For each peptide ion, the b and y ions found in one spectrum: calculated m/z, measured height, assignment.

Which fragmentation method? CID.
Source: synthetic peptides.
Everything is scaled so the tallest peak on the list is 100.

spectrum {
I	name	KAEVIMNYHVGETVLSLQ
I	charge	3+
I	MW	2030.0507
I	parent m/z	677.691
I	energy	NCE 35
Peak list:
peak 200.139 / 1 b2, peak 260.160 / 4 y2, peak 271.171 / 1 b5++
peak 329.182 / 1 b3, peak 347.193 / 3 y3, peak 393.713 / 1 b7++
peak 428.250 / 1 b4, peak 460.277 / 4 y4, peak 475.244 / 1 b8++
peak 541.334 / 1 b5, peak 543.774 / 1 b9++, peak 559.345 / 1 y5
peak 593.308 / 1 b10++, peak 621.819 / 1 b11++, peak 623.327 / 16 y11++
peak 660.393 / 5 y6, peak 686.340 / 1 b12++, peak 736.864 / 2 b13++
peak 786.398 / 14 b14++, peak 786.418 / 14 b7, peak 789.435 / 1 y7
peak 802.411 / 1 y14++, peak 842.940 / 38 b15++, peak 846.457 / 1 y8
peak 886.456 / 27 b16++, peak 916.467 / 1 y16++, peak 942.998 / 100 b17++
peak 949.481 / 1 b8, peak 951.985 / 2 y17++, peak 1082.584 / 1 y10
peak 1086.540 / 1 b9, peak 1185.609 / 1 b10, peak 1242.630 / 1 b11
peak 1359.690 / 1 y12
}

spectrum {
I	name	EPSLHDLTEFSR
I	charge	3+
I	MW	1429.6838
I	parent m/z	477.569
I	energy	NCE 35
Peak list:
peak 175.119 / 8 y1, peak 205.113 / 7 y3++, peak 227.103 / 2 b2
peak 262.151 / 21 y2, peak 269.635 / 18 y4++, peak 282.642 / 1 b5++
peak 314.135 / 1 b3, peak 320.158 / 38 y5++, peak 340.156 / 1 b6++
peak 376.701 / 2 y6++, peak 396.698 / 1 b7++, peak 409.219 / 100 y3
peak 427.219 / 1 b4, peak 434.214 / 4 y7++, peak 447.222 / 2 b8++
peak 502.743 / 21 y8++, peak 511.743 / 1 b9++, peak 538.262 / 85 y4
peak 559.285 / 4 y9++, peak 564.278 / 1 b5, peak 585.277 / 9 b10++
peak 602.801 / 11 y10++, peak 639.310 / 38 y5, peak 651.328 / 1 y11++
peak 679.305 / 1 b6, peak 752.394 / 1 y6, peak 792.389 / 1 b7
peak 867.421 / 1 y7, peak 893.436 / 1 b8, peak 1004.480 / 9 y8
}

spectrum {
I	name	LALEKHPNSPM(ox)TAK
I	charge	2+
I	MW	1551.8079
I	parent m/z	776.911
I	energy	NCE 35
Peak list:
peak 218.150 / 1 y2, peak 298.213 / 5 b3, peak 319.198 / 3 y3
peak 395.235 / 1 b7++, peak 427.255 / 29 b4, peak 431.210 / 1 y8++
peak 452.256 / 1 b8++, peak 466.233 / 2 y4, peak 499.740 / 13 y9++
peak 555.350 / 26 b5, peak 563.286 / 15 y5, peak 628.309 / 8 y11++
peak 650.318 / 9 y6, peak 684.851 / 24 y12++, peak 692.409 / 9 b6
peak 703.858 / 17 b13++, peak 764.361 / 13 y7, peak 789.462 / 3 b7
peak 861.413 / 100 y8, peak 903.505 / 7 b8, peak 990.537 / 6 b9
peak 998.472 / 63 y9, peak 1087.589 / 1 b10, peak 1126.567 / 10 y10
peak 1234.625 / 3 b11, peak 1255.610 / 3 y11, peak 1335.673 / 1 b12
peak 1406.710 / 5 b13
}

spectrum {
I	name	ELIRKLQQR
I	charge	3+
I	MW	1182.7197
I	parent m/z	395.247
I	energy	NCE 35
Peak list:
peak 152.092 / 1 y2++, peak 175.119 / 9 y1, peak 216.122 / 2 y3++
peak 243.134 / 10 b2, peak 272.664 / 29 y4++, peak 303.178 / 15 y2
peak 320.711 / 1 b5++, peak 336.711 / 12 y5++, peak 356.218 / 1 b3
peak 377.253 / 14 b6++, peak 414.762 / 24 y6++, peak 431.236 / 45 y3
peak 441.282 / 3 b7++, peak 471.304 / 100 y7++, peak 512.319 / 2 b4
peak 527.846 / 19 y8++, peak 544.320 / 13 y4, peak 640.414 / 8 b5
peak 672.415 / 1 y5, peak 753.498 / 1 b6
}

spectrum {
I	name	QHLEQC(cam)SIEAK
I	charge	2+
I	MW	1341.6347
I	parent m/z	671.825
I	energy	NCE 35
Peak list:
peak 218.150 / 19 y2, peak 266.125 / 9 b2, peak 347.193 / 11 y3
peak 354.173 / 1 y6++, peak 379.209 / 18 b3, peak 442.190 / 2 b7++
peak 460.277 / 10 y4, peak 482.724 / 6 y8++, peak 508.251 / 12 b4
peak 539.266 / 4 y9++, peak 547.309 / 13 y5, peak 563.253 / 1 b9++
peak 598.772 / 6 b10++, peak 607.795 / 28 y10++, peak 636.310 / 5 b5
peak 707.339 / 42 y6, peak 796.341 / 2 b6, peak 835.398 / 66 y7
peak 883.373 / 3 b7, peak 964.440 / 78 y8, peak 996.457 / 7 b8
peak 1077.525 / 100 y9, peak 1125.499 / 22 b9, peak 1196.536 / 7 b10
peak 1214.583 / 4 y10
}

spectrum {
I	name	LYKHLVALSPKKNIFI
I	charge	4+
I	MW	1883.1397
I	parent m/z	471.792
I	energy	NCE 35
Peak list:
peak 132.102 / 1 y1, peak 181.441 / 1 b4+++, peak 203.128 / 1 b3++
peak 219.136 / 2 b5+++, peak 252.159 / 1 b6+++, peak 271.658 / 2 b4++
peak 277.155 / 5 b2, peak 279.170 / 8 y2, peak 287.185 / 1 y7+++
peak 313.532 / 3 b8+++, peak 316.196 / 1 y8+++, peak 328.200 / 10 b5++
peak 342.543 / 14 b9+++, peak 374.894 / 4 b10+++, peak 377.569 / 2 y10+++
peak 377.734 / 18 b6++, peak 405.250 / 6 b3, peak 410.592 / 8 y11+++
peak 413.253 / 12 b7++, peak 417.592 / 23 b11+++, peak 430.274 / 6 y7++
peak 448.287 / 20 y12+++, peak 460.290 / 38 b12+++, peak 473.790 / 1 y8++
peak 493.973 / 17 y13+++, peak 498.305 / 4 b13+++, peak 506.297 / 3 y4
peak 513.311 / 11 b9++, peak 530.332 / 11 y9++, peak 536.000 / 7 b14+++
peak 536.671 / 32 y14+++, peak 542.309 / 15 b4, peak 561.837 / 4 b10++
peak 565.850 / 50 y10++, peak 585.022 / 42 b15+++, peak 591.026 / 100 y15+++
peak 615.384 / 46 y11++, peak 625.885 / 4 b11++, peak 634.392 / 6 y5
peak 655.393 / 6 b5, peak 671.926 / 8 y12++, peak 740.456 / 31 y13++
peak 746.954 / 3 b13++, peak 754.461 / 5 b6, peak 762.487 / 1 y6
peak 803.496 / 1 b14++, peak 804.503 / 1 y14++, peak 825.498 / 3 b7
peak 859.540 / 2 y7, peak 938.582 / 1 b8, peak 946.572 / 1 y8
peak 1025.614 / 1 b9, peak 1059.656 / 1 y9, peak 1130.693 / 1 y10
peak 1229.762 / 1 y11
}

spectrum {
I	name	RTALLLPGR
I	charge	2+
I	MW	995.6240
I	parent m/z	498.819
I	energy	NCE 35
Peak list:
peak 175.119 / 20 y1, peak 232.140 / 1 y2, peak 258.156 / 2 b2
peak 278.184 / 1 y5++, peak 329.193 / 30 y3, peak 334.726 / 1 y6++
peak 370.245 / 1 y7++, peak 383.253 / 1 b7++, peak 411.763 / 1 b8++
peak 442.277 / 20 y4, peak 555.361 / 32 y5, peak 668.445 / 100 y6
peak 739.482 / 23 y7, peak 765.498 / 1 b7, peak 822.520 / 35 b8
peak 840.530 / 48 y8
}

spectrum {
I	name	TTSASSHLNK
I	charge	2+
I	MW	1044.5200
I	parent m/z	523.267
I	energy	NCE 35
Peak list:
peak 203.103 / 15 b2, peak 261.156 / 24 y2, peak 290.135 / 4 b3
peak 343.185 / 8 y6++, peak 361.172 / 7 b4, peak 374.240 / 18 y3
peak 393.193 / 3 b8++, peak 422.220 / 81 y8++, peak 448.204 / 9 b5
peak 472.743 / 17 y9++, peak 511.299 / 69 y4, peak 535.236 / 2 b6
peak 598.331 / 15 y5, peak 672.295 / 7 b7, peak 685.363 / 48 y6
peak 756.400 / 26 y7, peak 785.379 / 27 b8, peak 843.432 / 100 y8
peak 899.422 / 23 b9
}